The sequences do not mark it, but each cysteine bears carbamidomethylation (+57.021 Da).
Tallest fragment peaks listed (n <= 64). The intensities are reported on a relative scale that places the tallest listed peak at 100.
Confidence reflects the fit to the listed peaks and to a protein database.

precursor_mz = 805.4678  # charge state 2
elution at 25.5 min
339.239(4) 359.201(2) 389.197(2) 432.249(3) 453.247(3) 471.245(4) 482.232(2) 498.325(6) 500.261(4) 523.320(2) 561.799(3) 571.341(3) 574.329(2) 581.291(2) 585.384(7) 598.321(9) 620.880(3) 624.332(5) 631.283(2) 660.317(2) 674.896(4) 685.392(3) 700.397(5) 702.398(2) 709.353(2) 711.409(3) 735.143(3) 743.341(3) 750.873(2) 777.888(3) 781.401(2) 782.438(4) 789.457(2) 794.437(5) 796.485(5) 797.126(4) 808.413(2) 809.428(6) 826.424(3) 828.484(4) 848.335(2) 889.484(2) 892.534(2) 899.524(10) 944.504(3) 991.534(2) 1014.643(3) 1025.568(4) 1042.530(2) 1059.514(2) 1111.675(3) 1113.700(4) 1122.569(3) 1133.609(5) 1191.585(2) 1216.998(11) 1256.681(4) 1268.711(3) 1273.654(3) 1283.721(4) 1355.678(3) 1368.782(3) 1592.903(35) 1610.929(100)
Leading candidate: QLEQVIAKDLLPSR
Chance of being right: 99%
PTMs: none
Elemental formula: C71H124N20O22
Error: +0.7 ppm
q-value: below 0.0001
Organism: Homo sapiens
Precursor neutral mass: 1608.921 Da
Annotated peaks: 899.524 -> y8, 598.321 -> b5, 700.397 -> y6, 1025.568 -> b9, 828.484 -> y7, 674.896 -> b12++, 782.438 -> b7, 1111.675 -> y10, 1368.782 -> y12, 711.409 -> b6, 892.534 -> b8-H2O, 359.201 -> y3, 581.291 -> b5-NH3, 482.232 -> b4-NH3

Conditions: This one is from Homo sapiens. The protease used was trypsin. These spectra were measured on maXis.